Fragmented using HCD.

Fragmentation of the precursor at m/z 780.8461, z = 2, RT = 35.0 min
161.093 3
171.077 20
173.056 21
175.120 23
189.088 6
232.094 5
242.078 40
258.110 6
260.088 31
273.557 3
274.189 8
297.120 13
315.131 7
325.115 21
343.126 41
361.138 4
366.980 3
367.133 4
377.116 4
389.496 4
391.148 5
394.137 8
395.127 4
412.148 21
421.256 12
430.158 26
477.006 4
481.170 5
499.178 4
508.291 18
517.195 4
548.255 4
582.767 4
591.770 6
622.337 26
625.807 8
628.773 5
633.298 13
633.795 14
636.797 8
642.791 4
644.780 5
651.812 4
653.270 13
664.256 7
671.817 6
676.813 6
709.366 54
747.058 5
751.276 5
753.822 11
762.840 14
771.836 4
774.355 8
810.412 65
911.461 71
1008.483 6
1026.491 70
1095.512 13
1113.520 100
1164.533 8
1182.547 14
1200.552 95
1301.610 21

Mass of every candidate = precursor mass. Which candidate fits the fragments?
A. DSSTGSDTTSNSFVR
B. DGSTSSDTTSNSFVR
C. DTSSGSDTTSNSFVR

B, which is DGSTSSDTTSNSFVR. How many b and y ions does each candidate match? 12 for A, 16 for B and 12 for C.

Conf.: near certain
Peaks accounted for: [(175.120, "y1 +R"), (274.189, "y2 +V"), (421.256, "y3 +F"), (508.291, "y4 +S"), (622.337, "y5 +N"), (709.366, "y6 +S"), (810.412, "y7 +T"), (911.461, "y8 +T"), (1026.491, "y9 +D"), (1113.520, "y10 +S"), (1200.552, "y11 +S"), (1301.610, "y12 +T"), (173.056, "b2 +DG"), (260.088, "b3 +S"), (361.138, "b4 +T"), (751.276, "b8"), (1008.483, "y9-H2O"), (1095.512, "y10-H2O"), (548.255, "y10-H2O 2+"), (1182.547, "y11-H2O"), (591.770, "y11-H2O 2+"), (642.791, "y12-NH3 2+"), (242.078, "b3-H2O"), (343.126, "b4-H2O"), (430.158, "b5-H2O"), (517.195, "b6-H2O"), (232.094, "a3"), (771.836, "parent-H2O 2+"), (161.093, "internal-ST-CO"), (171.077, "internal-ST-H2O"), (189.088, "internal-ST"), (391.148, "internal-TSSD")]